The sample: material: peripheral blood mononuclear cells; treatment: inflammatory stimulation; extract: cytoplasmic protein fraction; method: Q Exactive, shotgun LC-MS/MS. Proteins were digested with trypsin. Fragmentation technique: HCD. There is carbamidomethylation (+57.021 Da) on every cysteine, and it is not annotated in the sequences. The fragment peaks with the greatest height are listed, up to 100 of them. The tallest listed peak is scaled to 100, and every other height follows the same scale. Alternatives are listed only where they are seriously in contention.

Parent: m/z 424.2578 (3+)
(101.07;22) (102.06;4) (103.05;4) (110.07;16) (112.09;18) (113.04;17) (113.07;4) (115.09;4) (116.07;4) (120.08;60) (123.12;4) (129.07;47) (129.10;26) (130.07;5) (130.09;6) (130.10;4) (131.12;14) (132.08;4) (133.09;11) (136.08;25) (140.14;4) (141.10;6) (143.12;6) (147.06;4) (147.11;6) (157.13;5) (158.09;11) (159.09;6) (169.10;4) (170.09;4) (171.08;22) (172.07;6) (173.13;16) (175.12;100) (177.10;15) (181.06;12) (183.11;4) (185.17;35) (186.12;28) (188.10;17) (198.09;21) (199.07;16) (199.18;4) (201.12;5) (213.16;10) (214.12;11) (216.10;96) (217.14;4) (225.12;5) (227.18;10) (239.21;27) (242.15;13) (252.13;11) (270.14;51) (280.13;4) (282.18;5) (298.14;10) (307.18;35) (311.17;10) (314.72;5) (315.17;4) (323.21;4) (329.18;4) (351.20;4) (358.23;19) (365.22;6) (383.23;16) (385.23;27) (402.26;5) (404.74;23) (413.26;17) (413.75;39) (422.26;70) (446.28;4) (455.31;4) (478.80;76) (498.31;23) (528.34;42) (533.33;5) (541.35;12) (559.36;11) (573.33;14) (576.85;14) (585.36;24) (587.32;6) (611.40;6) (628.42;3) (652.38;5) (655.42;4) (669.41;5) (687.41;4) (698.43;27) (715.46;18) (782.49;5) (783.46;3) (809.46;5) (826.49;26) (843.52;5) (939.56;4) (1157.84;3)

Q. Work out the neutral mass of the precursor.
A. 1269.752 Da, from (m/z − 1.00728) × 3.

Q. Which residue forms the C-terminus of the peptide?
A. R (arginine).

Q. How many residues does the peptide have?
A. Number of residues: 11.

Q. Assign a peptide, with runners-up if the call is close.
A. TNVIQSLLARR, probability 0.99

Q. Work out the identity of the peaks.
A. 175.12 is y_1 +R, 402.26 is y_3 +AR, 628.42 is y_5 +LL, 314.72 is y_5++, 715.46 is y_6 +S, 358.23 is y_6++, 843.52 is y_7 +Q, 422.26 is y_7++, 478.80 is y_8++ +I, 528.34 is y_9++ +V, 585.36 is y_10++ +N, 216.10 is b_2 +TN, 315.17 is b_3 +V, 158.09 is y_1-NH3, 385.23 is y_3-NH3, 498.31 is y_4-NH3, 611.40 is y_5-NH3, 698.43 is y_6-NH3, 826.49 is y_7-NH3, 413.26 is y_7-H2O++, 413.75 is y_7-NH3++, 576.85 is y_10-NH3++, 198.09 is b_2-H2O, 199.07 is b_2-NH3, 298.14 is b_3-NH3, 188.10 is a_2, 173.13 is internal-SL-CO, 183.11 is internal-SL-H2O, 185.17 is internal-VI-CO, 186.12 is internal-NV-CO, 199.18 is internal-LL-CO, 201.12 is internal-SL, 213.16 is internal-VI, 214.12 is internal-NV, 227.18 is internal-LL, 242.15 is internal-IQ, 311.17 is internal-IQS-H2O, 329.18 is internal-IQS, 101.07 is Q immonium, 112.09 is R-NH3 immonium

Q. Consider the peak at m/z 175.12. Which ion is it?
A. m/z 175.12 corresponds to y_1, i.e. the last residue (R), charge 1+.